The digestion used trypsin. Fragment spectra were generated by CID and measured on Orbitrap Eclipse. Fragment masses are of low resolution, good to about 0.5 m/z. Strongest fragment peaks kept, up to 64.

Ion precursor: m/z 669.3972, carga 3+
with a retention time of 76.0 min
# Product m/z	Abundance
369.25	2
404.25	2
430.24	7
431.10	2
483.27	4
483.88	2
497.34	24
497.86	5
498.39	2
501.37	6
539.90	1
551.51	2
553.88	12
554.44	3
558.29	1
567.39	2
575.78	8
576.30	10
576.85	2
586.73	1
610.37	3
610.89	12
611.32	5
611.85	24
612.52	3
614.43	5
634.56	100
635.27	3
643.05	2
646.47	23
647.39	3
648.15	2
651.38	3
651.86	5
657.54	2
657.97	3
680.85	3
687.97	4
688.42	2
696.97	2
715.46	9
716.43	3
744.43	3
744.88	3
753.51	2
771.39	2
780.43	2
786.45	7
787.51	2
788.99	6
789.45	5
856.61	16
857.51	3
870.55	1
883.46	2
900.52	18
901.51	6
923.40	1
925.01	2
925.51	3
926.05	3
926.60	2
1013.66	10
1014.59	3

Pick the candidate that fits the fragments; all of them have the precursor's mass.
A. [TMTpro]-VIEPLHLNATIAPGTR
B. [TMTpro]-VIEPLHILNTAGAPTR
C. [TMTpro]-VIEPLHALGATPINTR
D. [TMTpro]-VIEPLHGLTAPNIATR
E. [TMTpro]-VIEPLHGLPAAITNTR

Candidate A, [TMTpro]-VIEPLHLNATIAPGTR.

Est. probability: 0.99
Peak assignments: b1 404.25; y4 430.24; y4 13C 431.10; b6^2 or y14^3 497.34; y5 501.37; b7^2 553.88; y11^2 576.30; b8^2 610.89; y6 614.43; b3 or b9^2 646.47; b10^2 696.97; y7 715.46; y7 13C 716.43; y8 786.45; y8 13C 787.51; b12^2 788.99; b5 856.61; b5 13C 857.51; y9 900.52; y9 13C 901.51; y10 1013.66; y10 13C 1014.59